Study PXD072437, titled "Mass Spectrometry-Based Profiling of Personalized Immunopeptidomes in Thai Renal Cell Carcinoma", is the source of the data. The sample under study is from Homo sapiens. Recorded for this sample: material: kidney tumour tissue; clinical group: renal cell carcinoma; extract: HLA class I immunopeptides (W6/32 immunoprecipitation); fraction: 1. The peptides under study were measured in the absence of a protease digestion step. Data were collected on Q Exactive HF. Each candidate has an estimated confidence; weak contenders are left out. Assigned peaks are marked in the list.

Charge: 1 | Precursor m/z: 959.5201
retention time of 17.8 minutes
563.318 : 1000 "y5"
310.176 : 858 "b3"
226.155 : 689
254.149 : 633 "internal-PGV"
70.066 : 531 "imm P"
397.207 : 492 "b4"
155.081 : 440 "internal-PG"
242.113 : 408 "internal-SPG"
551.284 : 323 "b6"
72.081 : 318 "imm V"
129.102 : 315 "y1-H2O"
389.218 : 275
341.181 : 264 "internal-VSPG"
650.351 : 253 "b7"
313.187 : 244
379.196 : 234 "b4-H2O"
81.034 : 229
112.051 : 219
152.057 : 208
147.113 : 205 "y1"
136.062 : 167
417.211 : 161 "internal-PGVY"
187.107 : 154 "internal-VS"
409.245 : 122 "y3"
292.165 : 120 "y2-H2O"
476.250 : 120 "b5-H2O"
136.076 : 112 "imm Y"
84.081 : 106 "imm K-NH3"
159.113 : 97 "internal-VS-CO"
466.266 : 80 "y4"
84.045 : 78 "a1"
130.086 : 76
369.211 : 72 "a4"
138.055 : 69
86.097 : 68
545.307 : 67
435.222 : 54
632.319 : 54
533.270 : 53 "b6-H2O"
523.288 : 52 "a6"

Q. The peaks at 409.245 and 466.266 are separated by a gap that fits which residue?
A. A residue mass of 57.021, that of glycine (G), matches the observed gap of 57.021.

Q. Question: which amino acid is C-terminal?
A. K = lysine.

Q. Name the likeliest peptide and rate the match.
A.
#1 [Gln->pyro-Glu]-QVVSPGVYK, 99%